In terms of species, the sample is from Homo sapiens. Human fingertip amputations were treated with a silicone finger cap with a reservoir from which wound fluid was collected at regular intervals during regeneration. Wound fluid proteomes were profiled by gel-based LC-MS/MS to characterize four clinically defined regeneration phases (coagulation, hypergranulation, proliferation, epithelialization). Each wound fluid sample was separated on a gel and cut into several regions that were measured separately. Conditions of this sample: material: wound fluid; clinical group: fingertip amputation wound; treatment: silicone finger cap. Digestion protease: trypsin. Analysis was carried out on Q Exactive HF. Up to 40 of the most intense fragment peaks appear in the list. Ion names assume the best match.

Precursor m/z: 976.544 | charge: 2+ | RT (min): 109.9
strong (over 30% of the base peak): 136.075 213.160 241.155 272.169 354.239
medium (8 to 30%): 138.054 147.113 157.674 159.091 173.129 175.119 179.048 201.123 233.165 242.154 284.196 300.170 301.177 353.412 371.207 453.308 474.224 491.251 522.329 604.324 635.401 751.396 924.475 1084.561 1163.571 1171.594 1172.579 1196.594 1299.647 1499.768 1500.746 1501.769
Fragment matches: y1+ +K at 147.11; y4+ +QTD at 491.25; y5+ +I at 604.32; y6+ +F at 751.40; y9+ +GYL at 1084.56; y10+ +S at 1171.59; y11+ +Q at 1299.65; y13+ +SL at 1499.77; b2+ +[+42.0106]-VV at 241.16; b3+ +L at 354.24; b4+ +V at 453.31; y4-NH3+ at 474.22; b5-H2O+ at 522.33; b6-H2O+ at 635.40; a2+ at 213.16; int(SL-CO) at 173.13; int(SL) at 201.12; immonium Y at 136.08
Best hit: [+42.0106]-VVLVSLQSGYLFIQTDK (probable)
PTMs: acetylation on the N-terminus
Calculated monoisotopic mass: 1951.0666 Da
Backbone bonds with an ion: 10 of 16
From protein: Complement C3 (C3, P01024)
Organism: Homo sapiens
Observed mass: 1951.073 Da
Order taken from the database: V1-V2, S5-L6, G9-L11, Q14-D16